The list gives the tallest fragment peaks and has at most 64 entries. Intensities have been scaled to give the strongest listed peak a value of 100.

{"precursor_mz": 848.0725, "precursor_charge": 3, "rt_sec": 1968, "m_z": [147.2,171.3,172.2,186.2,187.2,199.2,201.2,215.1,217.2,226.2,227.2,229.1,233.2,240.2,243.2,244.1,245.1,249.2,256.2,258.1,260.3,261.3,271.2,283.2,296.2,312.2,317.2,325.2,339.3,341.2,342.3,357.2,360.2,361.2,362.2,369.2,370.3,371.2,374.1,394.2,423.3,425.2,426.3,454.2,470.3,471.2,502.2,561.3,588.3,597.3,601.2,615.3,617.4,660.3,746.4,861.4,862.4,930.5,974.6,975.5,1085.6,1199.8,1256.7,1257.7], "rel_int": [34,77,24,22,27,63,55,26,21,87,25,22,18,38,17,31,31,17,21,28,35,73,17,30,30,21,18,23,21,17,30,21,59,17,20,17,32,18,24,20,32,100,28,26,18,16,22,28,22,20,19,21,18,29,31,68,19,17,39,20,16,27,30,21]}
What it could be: {"VVGNPFDSNVEQGPQIDEEQVNK": "firm"}
Formula: C108H168N30O41
Theoretical neutral mass: 2541.1983 Da
Mass error: -1.0 ppm
Intensity explained: 39%
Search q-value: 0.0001
Protein: Aldehyde dehydrogenase, mitochondrial (550687, A0A7M7R7A7)
Position in protein: 340-362
Organism: Apis mellifera
Assignments: 171.3 a2, 261.3 y2, 861.4 y7, 199.2 b2, 360.2 y3, 974.6 y8, 147.2 y1, 370.3 b4, 746.4 y6, 342.3 y3-H2O or a4, 1256.7 y11, 1199.8 y10, 1257.7 y11 isotope, 256.2 b3, 597.3 b6-NH3, 975.5 y8 isotope, 862.4 y7 isotope, 470.3 y4-H2O, 617.4 y5, 361.2 y3 isotope, 243.2 y2-H2O, 930.5 b9

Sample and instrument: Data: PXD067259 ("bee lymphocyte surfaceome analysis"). Species: Apis mellifera. Experimental condition: material: hemocytes; extract: cell-surface tryptic shaving peptides. The protease here was trypsin. Instrument: Orbitrap Exploris 240, HCD. The fragment scans are low resolution (about ±0.5 m/z).